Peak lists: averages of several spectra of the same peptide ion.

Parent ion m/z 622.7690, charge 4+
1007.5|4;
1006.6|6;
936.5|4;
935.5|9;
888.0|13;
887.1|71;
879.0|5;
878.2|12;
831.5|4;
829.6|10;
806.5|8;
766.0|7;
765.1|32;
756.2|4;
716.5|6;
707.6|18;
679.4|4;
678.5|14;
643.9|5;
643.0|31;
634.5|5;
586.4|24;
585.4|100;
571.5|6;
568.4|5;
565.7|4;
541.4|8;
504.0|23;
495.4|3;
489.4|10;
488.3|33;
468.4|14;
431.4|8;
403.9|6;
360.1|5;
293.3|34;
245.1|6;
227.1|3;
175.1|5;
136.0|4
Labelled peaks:
- y(1)+, 175.1
- y(4)+, 431.4
- y(5)+, 488.3
- y(6)+, 585.4
- y(6)++, 293.3
- y(7)+, 716.5
- y(8)+, 831.5
- b(4)+, 541.4
- b(5)+, 678.5
- b(6)+, 806.5
- b(6)++, 403.9
- b(7)+, 935.5
- b(7)++, 468.4
- b(8)+, 1006.6
- b(8)++, 504.0
- b(10)++, 643.0
- b(11)++, 707.6
- b(12)++, 765.1
- b(13)++, 829.6
- b(14)++, 887.1
- y(6)-NH3+, 568.4
- b(14)-H2O++, 878.2
- y(5)+ iso1, 489.4
- y(6)+ iso1, 586.4
- b(5)+ iso1, 679.4
- b(7)+ iso1, 936.5
- b(8)+ iso1, 1007.5
Call: RQQQHQEAYDEDEDMPGGAQR [99%]
Mods: none
Chemical formula: C99H150N34O40S
Explained intensity: 88%

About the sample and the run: The sample was taken from Zea mays. Frag. method: HCD. Fragment tolerance: 0.5 m/z.